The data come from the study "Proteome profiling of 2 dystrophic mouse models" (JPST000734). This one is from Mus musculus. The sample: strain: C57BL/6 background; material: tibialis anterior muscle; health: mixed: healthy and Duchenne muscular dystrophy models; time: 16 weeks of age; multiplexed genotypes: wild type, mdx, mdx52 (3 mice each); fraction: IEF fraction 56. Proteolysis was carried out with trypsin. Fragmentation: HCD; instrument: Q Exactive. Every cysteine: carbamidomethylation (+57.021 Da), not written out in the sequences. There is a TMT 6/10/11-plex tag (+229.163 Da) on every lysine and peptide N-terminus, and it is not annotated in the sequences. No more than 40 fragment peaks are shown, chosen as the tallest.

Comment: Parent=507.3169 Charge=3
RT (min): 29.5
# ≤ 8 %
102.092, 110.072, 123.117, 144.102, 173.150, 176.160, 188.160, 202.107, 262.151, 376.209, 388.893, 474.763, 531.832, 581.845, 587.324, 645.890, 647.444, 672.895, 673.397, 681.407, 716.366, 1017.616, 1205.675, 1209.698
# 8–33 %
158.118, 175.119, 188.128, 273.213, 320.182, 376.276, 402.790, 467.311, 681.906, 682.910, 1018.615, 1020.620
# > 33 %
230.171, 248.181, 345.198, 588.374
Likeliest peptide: N(+0.98)LEEAKK, secure
Mods: deamidation on N1
Molecular formula: C59[13C]12H121N12[15N]3O20
Calculated mass: 1518.9226 Da
Intensity explained: 48%
Backbone bonds with an ion: 5 of 6
Measured neutral mass: 1518.929 Da
Residues the ladder does not order: A5-K6
Peak labels: 230.17 cleaved tag, 345.20 b1, 376.28 y1, 402.79 y3²⁺, 467.31 y4²⁺, 531.83 y5²⁺, 587.32 b3, 588.37 y6²⁺, 716.37 b4